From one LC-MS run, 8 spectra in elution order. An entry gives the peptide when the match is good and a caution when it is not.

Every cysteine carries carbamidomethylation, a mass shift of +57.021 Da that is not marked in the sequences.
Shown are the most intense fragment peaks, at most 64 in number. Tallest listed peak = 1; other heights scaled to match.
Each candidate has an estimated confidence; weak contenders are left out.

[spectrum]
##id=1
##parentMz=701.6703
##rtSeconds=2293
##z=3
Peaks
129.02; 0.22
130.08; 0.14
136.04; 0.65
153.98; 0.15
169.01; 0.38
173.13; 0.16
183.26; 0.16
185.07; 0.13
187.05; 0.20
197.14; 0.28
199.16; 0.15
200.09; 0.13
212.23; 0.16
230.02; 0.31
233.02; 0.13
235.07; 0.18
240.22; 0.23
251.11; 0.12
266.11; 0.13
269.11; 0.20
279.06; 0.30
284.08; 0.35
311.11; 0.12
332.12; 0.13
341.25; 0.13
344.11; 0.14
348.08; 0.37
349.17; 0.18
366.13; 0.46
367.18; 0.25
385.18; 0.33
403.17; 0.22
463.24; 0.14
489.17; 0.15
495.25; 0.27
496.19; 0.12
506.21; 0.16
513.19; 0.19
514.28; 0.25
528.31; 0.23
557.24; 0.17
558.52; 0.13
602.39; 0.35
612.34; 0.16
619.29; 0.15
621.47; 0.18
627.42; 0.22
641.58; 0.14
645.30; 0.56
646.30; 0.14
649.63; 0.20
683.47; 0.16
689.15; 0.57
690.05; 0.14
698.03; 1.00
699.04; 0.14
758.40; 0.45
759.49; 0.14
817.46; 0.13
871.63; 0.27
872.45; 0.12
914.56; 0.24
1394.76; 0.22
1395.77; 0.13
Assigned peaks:
284.08	y2 +HK
385.18	y3 +T
514.28	y4 +E
645.30	y5 +M
758.40	y6 +L
344.11	y9^3 +GTI
649.63	y12^2 +GPN
1394.76	y13 +P
698.03	y13^2
279.06	b2 +YN[Deamidated]
366.13	b3 +S
513.19	b4 +M[Oxidation]
266.11	y2-H2O
348.08	b3-H2O
495.25	b4-H2O
557.24	b11-H2O^2
251.11	a2
136.04	Imm-Y
496.19	b4-H2O isotope
646.30	y5 isotope
759.49	y6 isotope
1395.77	y13 isotope
Plausible peptides:
1. YN[Deamidated]SM[Oxidation]PVPGPNGTILMETHK [good, 95%]
Elemental formula: C91H143N23O30S2
Precursor mass error: +3.7 ppm
Intensity explained: 45%
Measured neutral mass: 2101.989 Da
Order taken from the database: Y1-N2, P5-V6, G8-N10, G11-I13, H18-K19

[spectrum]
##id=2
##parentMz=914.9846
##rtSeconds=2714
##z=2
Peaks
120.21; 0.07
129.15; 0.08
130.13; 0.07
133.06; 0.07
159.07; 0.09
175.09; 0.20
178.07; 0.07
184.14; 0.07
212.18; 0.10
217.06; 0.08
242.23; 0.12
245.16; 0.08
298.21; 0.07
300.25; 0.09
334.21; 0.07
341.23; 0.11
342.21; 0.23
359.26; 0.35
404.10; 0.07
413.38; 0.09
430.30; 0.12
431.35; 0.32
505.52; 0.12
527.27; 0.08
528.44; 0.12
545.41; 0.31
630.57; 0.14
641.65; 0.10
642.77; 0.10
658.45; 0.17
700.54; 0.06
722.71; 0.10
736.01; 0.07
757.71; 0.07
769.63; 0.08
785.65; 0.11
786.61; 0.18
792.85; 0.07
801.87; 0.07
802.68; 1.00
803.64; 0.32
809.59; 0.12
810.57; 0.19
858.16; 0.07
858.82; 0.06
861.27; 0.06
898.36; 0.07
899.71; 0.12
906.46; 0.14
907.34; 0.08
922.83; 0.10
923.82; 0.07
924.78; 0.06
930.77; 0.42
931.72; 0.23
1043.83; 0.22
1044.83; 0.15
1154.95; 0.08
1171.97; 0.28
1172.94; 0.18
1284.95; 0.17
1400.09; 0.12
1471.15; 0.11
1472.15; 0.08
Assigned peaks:
175.09	y1 +R
505.52	y4 +TND
802.68	y7 +PTV
930.77	y8 +K
1043.83	y9 +L
1171.97	y10 +Q
1284.95	y11 +I
1400.09	y12 +N[Deamidated]
700.54	y12^2
1471.15	y13 +A
736.01	y13^2
809.59	y14^2 +F
858.16	y15^2 +P
212.18	b2 +NP
359.26	b3 +F
430.30	b4 +A
545.41	b5 +N[Deamidated]
658.45	b6 +I
786.61	b7 +Q
899.71	b8 +L
785.65	y7-NH3
1154.95	y10-NH3
341.23	b3-H2O
342.21	b3-NH3
413.38	b4-NH3
527.27	b5-H2O
528.44	b5-NH3
641.65	b6-NH3
769.63	b7-NH3
184.14	a2
630.57	a6
906.46	parent-H2O^2
120.21	Imm-F
803.64	y7 isotope
931.72	y8 isotope
1044.83	y9 isotope
1172.94	y10 isotope
1472.15	y13 isotope
Plausible peptides:
1. NPFAN[Deamidated]IQLKPTVTNDR [firm, 99%]
Elemental formula: C80H129N23O26
Precursor mass error: +3.7 ppm
Intensity explained: 74%
Measured neutral mass: 1827.955 Da
Order taken from the database: P10-V12, T13-D15

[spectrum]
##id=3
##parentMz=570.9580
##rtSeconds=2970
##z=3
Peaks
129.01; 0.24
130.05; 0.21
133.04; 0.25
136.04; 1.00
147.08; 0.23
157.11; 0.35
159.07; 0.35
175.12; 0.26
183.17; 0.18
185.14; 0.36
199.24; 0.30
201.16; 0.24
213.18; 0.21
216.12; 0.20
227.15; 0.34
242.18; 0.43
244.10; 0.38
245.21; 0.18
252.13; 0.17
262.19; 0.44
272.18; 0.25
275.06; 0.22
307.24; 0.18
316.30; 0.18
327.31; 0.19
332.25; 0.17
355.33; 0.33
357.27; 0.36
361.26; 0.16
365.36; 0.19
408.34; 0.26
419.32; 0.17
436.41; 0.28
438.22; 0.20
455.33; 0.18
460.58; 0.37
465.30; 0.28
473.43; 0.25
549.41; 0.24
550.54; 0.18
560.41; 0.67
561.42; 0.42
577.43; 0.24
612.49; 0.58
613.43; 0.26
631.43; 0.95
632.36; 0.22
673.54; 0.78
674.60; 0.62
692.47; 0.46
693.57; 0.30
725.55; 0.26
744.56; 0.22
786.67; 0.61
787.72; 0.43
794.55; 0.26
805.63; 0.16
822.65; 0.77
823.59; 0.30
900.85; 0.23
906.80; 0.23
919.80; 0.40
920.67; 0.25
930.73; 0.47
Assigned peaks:
147.08	y1 +K
262.19	y2 +D
361.26	y3 +V
577.43	y5 +TN[Deamidated]
692.47	y6 +D
805.63	y7 +L
460.58	y8^2 +D
185.14	b2 +AI
436.41	b4 +NH
549.41	b5 +I
725.55	b13^2
419.32	b4-NH3
157.11	a2
Plausible peptides:
1. AINHILEDLDTN[Deamidated]VDK [good, 95%]
Elemental formula: C73H119N19O28
Precursor mass error: +2.9 ppm
Intensity explained: 18%
Measured neutral mass: 1709.852 Da
Order taken from the database: A1-I2, N3-H4, L6-E7, T11-N12

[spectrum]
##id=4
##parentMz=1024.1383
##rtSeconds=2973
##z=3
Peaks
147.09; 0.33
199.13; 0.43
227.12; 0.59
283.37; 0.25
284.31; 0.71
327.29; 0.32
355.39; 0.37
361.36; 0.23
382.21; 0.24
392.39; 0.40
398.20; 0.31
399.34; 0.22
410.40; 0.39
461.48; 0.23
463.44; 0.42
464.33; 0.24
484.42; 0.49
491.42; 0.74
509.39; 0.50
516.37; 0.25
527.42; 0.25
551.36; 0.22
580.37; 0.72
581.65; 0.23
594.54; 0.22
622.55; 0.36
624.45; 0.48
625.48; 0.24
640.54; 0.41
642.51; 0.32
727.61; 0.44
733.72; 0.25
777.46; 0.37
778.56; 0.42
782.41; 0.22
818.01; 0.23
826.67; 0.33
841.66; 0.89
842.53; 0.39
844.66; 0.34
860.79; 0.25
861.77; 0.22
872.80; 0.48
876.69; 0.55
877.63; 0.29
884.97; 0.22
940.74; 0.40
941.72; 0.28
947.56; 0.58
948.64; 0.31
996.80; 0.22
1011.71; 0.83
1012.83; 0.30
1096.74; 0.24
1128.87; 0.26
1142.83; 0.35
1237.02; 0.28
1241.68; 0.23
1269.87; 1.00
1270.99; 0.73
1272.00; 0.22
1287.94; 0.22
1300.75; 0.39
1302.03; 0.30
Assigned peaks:
147.09	y1 +K
580.37	y5
727.61	y6 +F
841.66	y7 +N
940.74	y8 +V
1011.71	y9 +A
1142.83	y10 +M
1300.75	y12 +GT
227.12	b2 +EP
527.42	b5 +NSV
640.54	b6 +L
1287.94	b13
410.40	b4-H2O
509.39	b5-H2O
1269.87	b13-H2O
199.13	a2
622.55	y11^2 or b6-H2O
842.53	y7 isotope
941.72	y8 isotope
1012.83	y9 isotope
1270.99	b13-H2O isotope
Plausible peptides:
1. EPNSVLLHPN[Deamidated]GGAPEGAEGTMAVNFGNM[Oxidation]DK [good, 90%]
Elemental formula: C129H200N36O47S2
Precursor mass error: +4.0 ppm
Intensity explained: 42%
Measured neutral mass: 3069.393 Da
Order taken from the database: E1-P2, N3-V5, L7-A13, P14-E18, G19-T20, G26-D29

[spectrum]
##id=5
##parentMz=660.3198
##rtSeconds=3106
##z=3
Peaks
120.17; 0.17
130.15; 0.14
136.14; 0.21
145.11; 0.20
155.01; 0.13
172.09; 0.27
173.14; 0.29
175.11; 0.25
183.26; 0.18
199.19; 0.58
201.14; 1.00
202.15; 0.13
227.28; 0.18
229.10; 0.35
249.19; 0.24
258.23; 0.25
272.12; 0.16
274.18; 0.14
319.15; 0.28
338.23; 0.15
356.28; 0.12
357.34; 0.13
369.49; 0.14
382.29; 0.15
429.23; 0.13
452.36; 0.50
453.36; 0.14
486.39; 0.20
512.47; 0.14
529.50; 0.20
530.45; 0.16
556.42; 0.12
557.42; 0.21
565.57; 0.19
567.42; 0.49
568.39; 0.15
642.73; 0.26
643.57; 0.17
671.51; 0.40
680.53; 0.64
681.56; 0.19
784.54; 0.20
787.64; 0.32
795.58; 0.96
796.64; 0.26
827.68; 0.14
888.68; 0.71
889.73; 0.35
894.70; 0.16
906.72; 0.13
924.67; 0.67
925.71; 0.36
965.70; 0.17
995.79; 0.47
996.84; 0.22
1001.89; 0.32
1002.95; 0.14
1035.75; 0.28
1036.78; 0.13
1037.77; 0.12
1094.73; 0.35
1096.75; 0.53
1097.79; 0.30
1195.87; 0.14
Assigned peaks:
175.11	y1 +R
338.23	y2 +Y
452.36	y3 +N
567.42	y4 +N[Deamidated]
680.53	y5 +L
795.58	y6 +D
924.67	y7 +E
995.79	y8 +A
1096.75	y9 +T
1195.87	y10 +V
229.10	b2 +DI
357.34	b3 +Q
486.39	b4 +E
557.42	b5 +A
671.51	b7 +GG
784.54	b8 +I
201.14	a2
136.14	Imm-Y
453.36	y3 isotope
568.39	y4 isotope
681.56	y5 isotope
796.64	y6 isotope
925.71	y7 isotope
996.84	y8 isotope
1097.79	y9 isotope
Plausible peptides:
1. DIQEAGGIVTAEDLN[Deamidated]NYR [fair, 65%]
2. DIQEAGGIVTAEDLNN[Deamidated]YR [speculative, 30%]
Localization is not certain.
Measured neutral mass: 1977.938 Da

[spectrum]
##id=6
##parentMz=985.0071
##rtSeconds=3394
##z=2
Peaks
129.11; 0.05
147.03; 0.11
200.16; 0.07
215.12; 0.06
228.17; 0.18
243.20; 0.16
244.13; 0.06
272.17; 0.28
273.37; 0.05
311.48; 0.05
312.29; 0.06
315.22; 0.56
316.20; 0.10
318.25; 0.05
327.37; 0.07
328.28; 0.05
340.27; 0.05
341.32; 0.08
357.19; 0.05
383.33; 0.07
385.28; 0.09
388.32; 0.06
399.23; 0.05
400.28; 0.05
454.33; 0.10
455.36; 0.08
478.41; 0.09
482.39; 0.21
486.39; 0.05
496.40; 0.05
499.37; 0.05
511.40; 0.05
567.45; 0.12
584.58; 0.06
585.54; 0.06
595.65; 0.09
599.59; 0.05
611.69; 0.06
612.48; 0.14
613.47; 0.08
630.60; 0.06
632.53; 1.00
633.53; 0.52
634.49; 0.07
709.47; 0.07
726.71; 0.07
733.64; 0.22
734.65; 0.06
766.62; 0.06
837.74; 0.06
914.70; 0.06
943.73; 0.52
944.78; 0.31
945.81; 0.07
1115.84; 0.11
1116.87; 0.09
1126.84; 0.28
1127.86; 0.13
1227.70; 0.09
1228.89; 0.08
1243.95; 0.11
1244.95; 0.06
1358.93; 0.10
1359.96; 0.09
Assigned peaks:
147.03	y1 +K
315.22	y3 +PA
478.41	y4 +Y
632.53	y6 +PG
733.64	y7 +T
943.73	y9 +PL
1115.84	y11 +GD
1243.95	y13 +GA
272.17	b3 +GN[Deamidated]V
385.28	b4 +L
499.37	b5 +N
612.48	b6 +L
726.71	b7 +N
129.11	y1-H2O
200.16	y2-H2O
482.39	b5-NH3
595.65	b6-NH3
709.47	b7-NH3
766.62	b8-NH3
837.74	b9-NH3
584.58	a6
633.53	y6 isotope
734.65	y7 isotope
944.78	y9 isotope
1116.87	y11 isotope
1244.95	y13 isotope
Plausible peptides:
1. GN[Deamidated]VLNLNGAGDPLTPGYPAK [firm, 98%]
Elemental formula: C87H137N23O29
Precursor mass error: +2.2 ppm
Intensity explained: 63%
Measured neutral mass: 1968.000 Da
Order taken from the database: G1-V3, G8-A9, G10-D11, P12-L13, P15-G16, P18-A19

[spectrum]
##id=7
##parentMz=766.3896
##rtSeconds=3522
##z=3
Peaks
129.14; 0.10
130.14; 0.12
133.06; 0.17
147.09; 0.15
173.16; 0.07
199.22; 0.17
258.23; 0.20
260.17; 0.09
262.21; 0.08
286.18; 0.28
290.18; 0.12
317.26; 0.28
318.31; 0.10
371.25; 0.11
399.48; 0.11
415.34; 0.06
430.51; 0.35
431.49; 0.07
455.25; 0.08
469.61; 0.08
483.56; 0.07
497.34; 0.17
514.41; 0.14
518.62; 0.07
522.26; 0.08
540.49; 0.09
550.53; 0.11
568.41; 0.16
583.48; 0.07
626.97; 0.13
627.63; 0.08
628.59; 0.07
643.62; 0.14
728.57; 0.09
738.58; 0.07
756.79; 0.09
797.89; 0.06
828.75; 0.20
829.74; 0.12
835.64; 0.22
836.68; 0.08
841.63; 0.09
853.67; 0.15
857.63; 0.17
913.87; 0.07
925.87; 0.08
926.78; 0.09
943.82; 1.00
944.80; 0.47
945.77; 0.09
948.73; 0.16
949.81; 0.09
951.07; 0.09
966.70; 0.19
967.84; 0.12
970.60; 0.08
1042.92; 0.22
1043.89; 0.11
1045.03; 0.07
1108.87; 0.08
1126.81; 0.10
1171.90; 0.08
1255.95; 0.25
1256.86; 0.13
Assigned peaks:
147.09	y1 +K
260.17	y2 +L
317.26	y3 +G
430.51	y4 +I
643.62	y6 +NV
828.75	y8 +GQ
943.82	y9 +N[Deamidated]
1042.92	y10 +V
522.26	y10^2
1171.90	y11 +E
173.16	b2 +N[Deamidated]G
286.18	b3 +L
399.48	b4 +L
853.67	b8
966.70	b9 +I
1126.81	b10 +C
1255.95	b11 +E
483.56	b5-NH3
948.73	b9-H2O
738.58	a7
925.87	b17-H2O^2 or y9-H2O
431.49	y4 isotope
829.74	y8 isotope
944.80	y9 isotope
949.81	b9-H2O isotope
967.84	b9 isotope
1043.89	y10 isotope
1256.86	b11 isotope
Plausible peptides:
1. N[Deamidated]GLLTEHSICEVN[Deamidated]GQNVIGLK [good, 90%]
Elemental formula: C97H161N27O35S
Precursor mass error: +4.4 ppm
Intensity explained: 58%
Measured neutral mass: 2296.147 Da
Order taken from the database: N1-G2, T5-S8, G14-Q15, N16-V17

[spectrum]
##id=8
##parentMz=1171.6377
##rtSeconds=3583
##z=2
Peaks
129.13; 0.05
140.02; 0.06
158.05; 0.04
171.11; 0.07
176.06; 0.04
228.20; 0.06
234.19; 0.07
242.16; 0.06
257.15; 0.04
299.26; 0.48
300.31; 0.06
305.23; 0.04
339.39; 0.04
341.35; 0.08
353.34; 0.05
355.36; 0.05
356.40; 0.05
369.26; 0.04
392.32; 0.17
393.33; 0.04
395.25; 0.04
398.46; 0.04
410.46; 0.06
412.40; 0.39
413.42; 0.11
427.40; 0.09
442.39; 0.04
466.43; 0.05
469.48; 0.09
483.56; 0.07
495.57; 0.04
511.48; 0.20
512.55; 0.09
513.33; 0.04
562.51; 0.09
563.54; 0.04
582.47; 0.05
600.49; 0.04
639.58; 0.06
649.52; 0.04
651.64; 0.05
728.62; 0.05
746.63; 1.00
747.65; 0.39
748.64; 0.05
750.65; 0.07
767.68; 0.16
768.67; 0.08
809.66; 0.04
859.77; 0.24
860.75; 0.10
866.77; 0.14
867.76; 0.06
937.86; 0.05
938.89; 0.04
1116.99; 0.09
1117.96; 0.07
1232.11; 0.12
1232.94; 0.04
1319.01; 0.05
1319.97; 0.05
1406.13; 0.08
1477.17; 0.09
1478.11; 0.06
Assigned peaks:
234.19	y2 +SK
305.23	y3 +A
392.32	y4 +S
562.51	y6 +GL
649.52	y7 +S
746.63	y8 +P
859.77	y9 +L
1116.99	y12 +GSI
1232.11	y13 +N[Deamidated]
1319.01	y14 +S
1406.13	y15 +S
1477.17	y16 +A
299.26	b3 +AVQ
412.40	b4 +L
511.48	b5 +V
639.58	b6 +Q
767.68	b7 +Q
866.77	b8 +V
937.86	b9 +A
728.62	y8-H2O
750.65	b7-NH3
483.56	a5
393.33	y4 isotope
413.42	b4 isotope
512.55	b5 isotope
563.54	y6 isotope
747.65	y8 isotope
768.67	b7 isotope
860.75	y9 isotope
867.76	b8 isotope
1117.96	y12 isotope
1232.94	y13 isotope
1319.97	y14 isotope
1478.11	y16 isotope
Plausible peptides:
1. AVQLVQQVASSN[Deamidated]GSILPSGLSASK [good, 90%]
Elemental formula: C100H172N28O36
Precursor mass error: +5.1 ppm
Intensity explained: 76%
Measured neutral mass: 2341.261 Da
Order taken from the database: A1-Q3, G13-I15, G19-L20, S23-K24

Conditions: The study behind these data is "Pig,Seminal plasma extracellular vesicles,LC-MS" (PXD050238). The sample derives from Sus scrofa domesticus. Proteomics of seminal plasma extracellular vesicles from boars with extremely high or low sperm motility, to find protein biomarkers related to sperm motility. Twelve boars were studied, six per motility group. The peptides come from proteins digested with trypsin. Data were collected with HCD fragmentation on Orbitrap Fusion. MS2 resolution: low (0.5 m/z tolerance).